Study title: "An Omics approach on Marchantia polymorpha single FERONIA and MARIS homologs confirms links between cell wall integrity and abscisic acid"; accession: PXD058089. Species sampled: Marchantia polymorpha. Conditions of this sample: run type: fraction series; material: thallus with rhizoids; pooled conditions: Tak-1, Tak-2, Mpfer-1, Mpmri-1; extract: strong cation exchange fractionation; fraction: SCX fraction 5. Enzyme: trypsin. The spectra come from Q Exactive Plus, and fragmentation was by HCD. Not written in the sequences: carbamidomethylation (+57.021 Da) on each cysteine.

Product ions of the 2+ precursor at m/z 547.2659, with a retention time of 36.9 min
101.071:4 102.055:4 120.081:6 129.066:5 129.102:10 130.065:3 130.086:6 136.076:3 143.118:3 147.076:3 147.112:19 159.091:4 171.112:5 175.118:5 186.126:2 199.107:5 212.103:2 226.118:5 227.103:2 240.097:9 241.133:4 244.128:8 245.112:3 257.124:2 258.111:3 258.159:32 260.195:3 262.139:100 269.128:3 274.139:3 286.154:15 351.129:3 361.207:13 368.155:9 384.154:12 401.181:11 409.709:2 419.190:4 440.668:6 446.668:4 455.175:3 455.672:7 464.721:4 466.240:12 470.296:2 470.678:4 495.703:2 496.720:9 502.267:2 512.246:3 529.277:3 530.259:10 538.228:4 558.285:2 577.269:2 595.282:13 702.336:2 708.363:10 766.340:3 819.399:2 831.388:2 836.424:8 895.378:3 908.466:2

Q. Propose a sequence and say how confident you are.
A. EQQLEGSFR
Confidence: 99%
Other possibilities: none

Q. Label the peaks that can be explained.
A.
101.071,imm(Q)
102.055,a1
120.081,imm(F)
175.118,y1
240.097,b2-H2O
258.111,b2
368.155,b3-H2O
409.709,y7-H2O++
466.240,y4
577.269,y5-H2O
595.282,y5
708.363,y6
819.399,y7-NH3
836.424,y7

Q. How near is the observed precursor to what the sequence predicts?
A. Taking 547.2673 as the calculated m/z, the error equals -2.5 ppm.